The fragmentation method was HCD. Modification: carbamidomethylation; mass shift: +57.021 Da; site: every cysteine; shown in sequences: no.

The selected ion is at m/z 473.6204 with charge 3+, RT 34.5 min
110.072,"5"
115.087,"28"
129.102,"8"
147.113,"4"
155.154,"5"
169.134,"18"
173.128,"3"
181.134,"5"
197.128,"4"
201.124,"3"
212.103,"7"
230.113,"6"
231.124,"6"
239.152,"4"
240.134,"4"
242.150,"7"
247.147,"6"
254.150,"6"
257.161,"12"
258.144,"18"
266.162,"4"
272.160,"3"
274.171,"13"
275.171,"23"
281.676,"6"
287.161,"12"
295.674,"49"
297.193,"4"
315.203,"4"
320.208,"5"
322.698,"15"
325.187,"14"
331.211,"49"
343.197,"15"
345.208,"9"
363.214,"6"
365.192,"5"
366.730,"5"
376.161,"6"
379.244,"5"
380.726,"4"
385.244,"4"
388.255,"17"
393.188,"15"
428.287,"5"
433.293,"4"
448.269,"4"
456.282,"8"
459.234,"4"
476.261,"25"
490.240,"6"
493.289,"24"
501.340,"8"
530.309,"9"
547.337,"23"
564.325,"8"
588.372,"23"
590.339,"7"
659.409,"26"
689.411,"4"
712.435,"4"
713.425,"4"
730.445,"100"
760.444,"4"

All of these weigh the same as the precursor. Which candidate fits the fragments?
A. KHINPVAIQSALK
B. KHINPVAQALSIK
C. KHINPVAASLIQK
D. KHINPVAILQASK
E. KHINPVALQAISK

Best fit: C
Matching the b and y ions to the spectrum gives 13 for A, 13 for B, 17 for C, 13 for D and 13 for E.

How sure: 99%
Explained peaks: immonium H at 110.07; y(1)-H2O at 129.10; y(1) at 147.11; internal PV-CO at 169.13; internal SL-CO at 173.13; internal PV at 197.13; internal SL at 201.12; internal NP at 212.10; internal AAS at 230.11; internal IQ at 242.15; b(4)²⁺ at 247.15; internal ASL-H2O at 254.15; y(2)-H2O at 257.16; y(2)-NH3 at 258.14; b(2) at 266.16; internal ASL at 272.16; y(2) at 275.17; b(5)-NH3²⁺ at 287.16; b(5)²⁺ at 295.67; internal INP at 325.19; internal AASL at 343.20; b(6)²⁺ at 345.21; internal HIN at 365.19; b(3) at 379.24; b(7)²⁺ at 380.73; internal ASLI at 385.24; y(3) at 388.26; b(4)-NH3 at 476.26; b(4) at 493.29; y(4) at 501.34; y(5) at 588.37; b(5) at 590.34; y(6) at 659.41; b(6) at 689.41; y(7)-H2O at 712.44; y(7)-NH3 at 713.43; y(7) at 730.45; b(7) at 760.44